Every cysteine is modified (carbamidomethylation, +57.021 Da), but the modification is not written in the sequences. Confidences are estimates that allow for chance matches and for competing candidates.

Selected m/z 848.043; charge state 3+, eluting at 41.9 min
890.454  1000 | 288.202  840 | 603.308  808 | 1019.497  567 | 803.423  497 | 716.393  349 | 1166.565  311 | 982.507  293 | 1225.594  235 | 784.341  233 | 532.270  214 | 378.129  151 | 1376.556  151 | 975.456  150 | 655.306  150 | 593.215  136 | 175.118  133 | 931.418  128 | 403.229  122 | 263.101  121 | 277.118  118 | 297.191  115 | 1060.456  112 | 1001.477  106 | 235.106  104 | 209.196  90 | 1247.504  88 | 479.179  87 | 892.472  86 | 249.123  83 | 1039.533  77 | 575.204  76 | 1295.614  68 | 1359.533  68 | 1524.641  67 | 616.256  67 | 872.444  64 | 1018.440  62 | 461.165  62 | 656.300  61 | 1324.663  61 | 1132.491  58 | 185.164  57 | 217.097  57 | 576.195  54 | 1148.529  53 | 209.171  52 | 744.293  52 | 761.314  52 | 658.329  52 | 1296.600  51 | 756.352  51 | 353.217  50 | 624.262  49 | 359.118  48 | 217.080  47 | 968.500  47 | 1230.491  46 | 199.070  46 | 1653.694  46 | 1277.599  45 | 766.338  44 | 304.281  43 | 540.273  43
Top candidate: FDDTNPAKENDEFESSIAEDLR
Estimated confidence: firm, 99%
Formula: C107H160N28O44; Intensity explained: 77%; Cleavages seen: 18 of 21; Source protein: glutamate--tRNA ligase (TGGT1_263870, S7WDQ1); Observed mass: 2541.107 Da
Assignments: 175.118: y1, 288.202: y2, 403.229: y3, 532.270: y4, 603.308: y5, 716.393: y6, 803.423: y7, 890.454: y8, 1019.497: y9, 1166.565: y10, 1295.614: y11, 975.456: y17 2+, 263.101: b2, 378.129: b3, 479.179: b4, 593.215: b5, 761.314: b7, 1018.440: b9, 1132.491: b10, 1247.504: b11, 624.262: b11 2+, 1376.556: b12, 872.444: y8-H2O, 1001.477: y9-H2O, 1277.599: y11-H2O, 461.165: b4-H2O, 575.204: b5-H2O, 576.195: b5-NH3, 1230.491: b11-NH3, 1359.533: b12-NH3, 235.106: a2, 199.070: int. DT-H2O, 217.080: int. DT, 249.123: int. EF-CO, 277.118: int. EF, 297.191: int. PAK, 359.118: int. END, 540.273: int. PAKEN, 655.306: int. PAKEND

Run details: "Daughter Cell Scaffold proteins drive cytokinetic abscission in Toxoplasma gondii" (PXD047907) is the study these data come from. This sample is of Toxoplasma gondii GT1 origin. Conditions of this sample: material: tachyzoites. Proteolysis: trypsin. Spectra were acquired on Q Exactive.